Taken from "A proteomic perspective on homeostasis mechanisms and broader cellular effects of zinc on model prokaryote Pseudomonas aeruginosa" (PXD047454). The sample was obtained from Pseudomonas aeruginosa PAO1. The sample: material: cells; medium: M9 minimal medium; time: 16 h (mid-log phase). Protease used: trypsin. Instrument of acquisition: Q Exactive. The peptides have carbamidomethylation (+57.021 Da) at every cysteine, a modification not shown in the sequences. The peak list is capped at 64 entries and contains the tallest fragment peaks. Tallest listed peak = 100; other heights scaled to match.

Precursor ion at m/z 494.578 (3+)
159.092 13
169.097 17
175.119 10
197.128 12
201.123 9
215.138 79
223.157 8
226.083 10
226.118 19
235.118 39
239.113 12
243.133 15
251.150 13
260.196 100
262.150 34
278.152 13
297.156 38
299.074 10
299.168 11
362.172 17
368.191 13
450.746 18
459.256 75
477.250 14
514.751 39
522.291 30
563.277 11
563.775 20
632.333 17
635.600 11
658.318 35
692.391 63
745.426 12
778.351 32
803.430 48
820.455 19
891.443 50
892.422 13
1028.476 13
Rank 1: IENPHLWDAQMK (confidence 99%)
PTMs: none
Elemental formula: C66H100N18O19S
Calculated monoisotopic mass: 1480.7133 Da
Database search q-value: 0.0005
Measured neutral mass: 1480.712 Da
Order not shown by the fragments: I1-E2, W7-D8, A9-Q10, M11-K12
Matched peaks: 278.152 y2 +MK; 477.250 y4 +AQ; 778.351 y6 +WD; 891.443 y7 +L; 514.751 y8^2 +H; 563.277 y9^2 +P; 243.133 b2 +IE; 215.138 a2; 159.092 imm(W)
Probably mixed in: APQAVFDLK [z=2] - 169.097 b2; 260.196 y2; 297.156 b3; 368.191 b4; 522.291 y4; 692.391 y6; 820.455 y7